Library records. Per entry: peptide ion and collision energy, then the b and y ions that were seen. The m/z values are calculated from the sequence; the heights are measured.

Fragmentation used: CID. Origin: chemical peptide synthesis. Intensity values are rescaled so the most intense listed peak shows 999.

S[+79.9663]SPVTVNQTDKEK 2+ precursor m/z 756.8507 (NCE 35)
m/z = 276.155 rel = 20 id = y2
m/z = 404.250 rel = 90 id = y3
m/z = 451.159 rel = 20 id = b4
m/z = 519.277 rel = 10 id = y4
m/z = 531.775 rel = 20 id = y9++
m/z = 629.836 rel = 999 id = y11++
m/z = 748.384 rel = 40 id = y6
m/z = 862.427 rel = 160 id = y7
m/z = 961.495 rel = 70 id = y8
m/z = 1062.543 rel = 160 id = y9
m/z = 1109.451 rel = 30 id = b10
m/z = 1161.611 rel = 20 id = y10
m/z = 1366.589 rel = 10 id = b12

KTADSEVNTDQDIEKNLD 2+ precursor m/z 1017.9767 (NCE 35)
m/z = 361.172 rel = 10 id = y3
m/z = 416.214 rel = 190 id = b4
m/z = 489.267 rel = 160 id = y4
m/z = 503.246 rel = 30 id = b5
m/z = 595.780 rel = 20 id = y10++
m/z = 618.309 rel = 140 id = y5
m/z = 632.289 rel = 90 id = b6
m/z = 652.802 rel = 10 id = y11++
m/z = 702.336 rel = 10 id = y12++
m/z = 731.393 rel = 390 id = y6
m/z = 773.847 rel = 30 id = b14++
m/z = 810.373 rel = 20 id = y14++
m/z = 837.894 rel = 40 id = b15++
m/z = 845.400 rel = 110 id = b8
m/z = 846.420 rel = 150 id = y7
m/z = 867.887 rel = 20 id = y15++
m/z = 894.916 rel = 450 id = b16++
m/z = 903.405 rel = 40 id = y16++
m/z = 946.448 rel = 100 id = b9
m/z = 951.458 rel = 999 id = b17++
m/z = 953.929 rel = 70 id = y17++
m/z = 974.479 rel = 210 id = y8
m/z = 1061.475 rel = 500 id = b10
m/z = 1089.506 rel = 90 id = y9
m/z = 1189.533 rel = 90 id = b11
m/z = 1190.554 rel = 160 id = y10
m/z = 1304.596 rel = 490 id = y11
m/z = 1403.665 rel = 110 id = y12
m/z = 1417.644 rel = 230 id = b13
m/z = 1532.708 rel = 30 id = y13
m/z = 1546.687 rel = 260 id = b14
m/z = 1619.740 rel = 290 id = y14
m/z = 1674.782 rel = 60 id = b15
m/z = 1734.766 rel = 30 id = y15
m/z = 1805.804 rel = 30 id = y16

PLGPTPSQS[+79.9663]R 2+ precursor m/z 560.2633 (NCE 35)
m/z = 211.144 rel = 10 id = b2
m/z = 455.195 rel = 10 id = y8++
m/z = 466.266 rel = 110 id = b5
m/z = 511.737 rel = 999 id = y9++
m/z = 654.261 rel = 20 id = y5
m/z = 909.383 rel = 20 id = y8

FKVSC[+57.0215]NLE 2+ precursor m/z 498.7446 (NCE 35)
m/z = 148.060 rel = 79 id = y1
m/z = 261.145 rel = 131 id = y2
m/z = 276.171 rel = 657 id = b2
m/z = 368.676 rel = 79 id = b6++
m/z = 375.187 rel = 342 id = y3
m/z = 425.218 rel = 605 id = b7++
m/z = 462.271 rel = 421 id = b4
m/z = 535.218 rel = 210 id = y4
m/z = 622.302 rel = 342 id = b5
m/z = 721.319 rel = 815 id = y6
m/z = 736.345 rel = 184 id = b6
m/z = 849.429 rel = 999 id = b7

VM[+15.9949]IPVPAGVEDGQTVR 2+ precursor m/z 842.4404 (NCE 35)
m/z = 247.111 rel = 70 id = b2
m/z = 360.195 rel = 230 id = b3
m/z = 375.235 rel = 20 id = y3
m/z = 457.248 rel = 20 id = b4
m/z = 556.316 rel = 290 id = b5
m/z = 560.315 rel = 60 id = y5
m/z = 564.786 rel = 130 id = y11++
m/z = 662.846 rel = 190 id = y13++
m/z = 675.342 rel = 30 id = y6
m/z = 719.388 rel = 320 id = y14++
m/z = 724.406 rel = 80 id = b7
m/z = 781.428 rel = 20 id = b8
m/z = 792.906 rel = 20 id = y15++
m/z = 804.385 rel = 90 id = y7
m/z = 880.496 rel = 50 id = b9
m/z = 903.453 rel = 20 id = y8
m/z = 960.474 rel = 230 id = y9
m/z = 1009.539 rel = 20 id = b10
m/z = 1031.512 rel = 10 id = y10
m/z = 1124.566 rel = 30 id = b11
m/z = 1128.564 rel = 999 id = y11
m/z = 1227.633 rel = 20 id = y12
m/z = 1309.646 rel = 20 id = b13
m/z = 1324.686 rel = 859 id = y13
m/z = 1437.770 rel = 60 id = y14
m/z = 1509.762 rel = 20 id = b15

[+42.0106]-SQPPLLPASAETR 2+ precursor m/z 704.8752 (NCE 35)
m/z = 565.298 rel = 40 id = b5
m/z = 576.325 rel = 999 id = y11++
m/z = 640.354 rel = 70 id = y12++
m/z = 678.382 rel = 230 id = b6
m/z = 731.368 rel = 300 id = y7
m/z = 844.452 rel = 70 id = y8
m/z = 1054.589 rel = 30 id = y10
m/z = 1151.642 rel = 60 id = y11